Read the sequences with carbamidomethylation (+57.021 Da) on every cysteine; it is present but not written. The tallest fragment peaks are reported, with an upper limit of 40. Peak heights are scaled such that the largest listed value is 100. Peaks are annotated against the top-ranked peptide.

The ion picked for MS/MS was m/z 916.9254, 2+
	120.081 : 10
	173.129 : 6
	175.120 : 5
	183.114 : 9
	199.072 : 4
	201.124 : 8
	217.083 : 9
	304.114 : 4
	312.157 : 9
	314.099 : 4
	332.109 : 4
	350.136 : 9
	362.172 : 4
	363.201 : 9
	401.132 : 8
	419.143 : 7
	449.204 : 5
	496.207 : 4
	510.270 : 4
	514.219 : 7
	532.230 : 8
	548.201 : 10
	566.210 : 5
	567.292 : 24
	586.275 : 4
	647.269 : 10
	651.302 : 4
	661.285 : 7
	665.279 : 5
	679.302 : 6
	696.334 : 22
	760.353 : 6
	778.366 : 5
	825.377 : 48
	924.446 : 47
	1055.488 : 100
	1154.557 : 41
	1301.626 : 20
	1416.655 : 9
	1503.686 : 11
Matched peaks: 175.12 is y1 +R, 363.20 is y3 +ST, 510.27 is y4 +F, 567.29 is y5 +G, 696.33 is y6 +E, 825.38 is y7 +E, 924.45 is y8 +V, 1055.49 is y9 +M, 1154.56 is y10 +V, 1301.63 is y11 +F, 1416.66 is y12 +D, 1503.69 is y13 +S, 201.12 is b2 +LS, 532.23 is b5 +ESD, 679.30 is b6 +F, 778.37 is b7 +V, 183.11 is b2-H2O, 312.16 is b3-H2O, 514.22 is b5-H2O, 661.29 is b6-H2O, 760.35 is b7-H2O, 173.13 is a2, 651.30 is a6, 199.07 is int(SE-H2O), 217.08 is int(SE), 304.11 is int(SES), 314.10 is int(ESD-H2O), 332.11 is int(ESD), 350.14 is int(SDF), 362.17 is int(DFV), 419.14 is int(SESD), 449.20 is int(SDFV), 120.08 is imm F
Possible sequences:
- LSESDFVMVEEGFSTR, confident, 99%
Modified residues: none
Formula: C79H121N19O29S
Monoisotopic mass: 1831.8298 Da
Error: +3.5 ppm
Explained intensity: 91%
Backbone bonds with an ion: 13 of 15
Precursor neutral mass: 1831.836 Da
Order not fixed by the main ion series: L1-S2, S14-T15

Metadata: Organism: Homo sapiens. MS/MS fragmentation: HCD.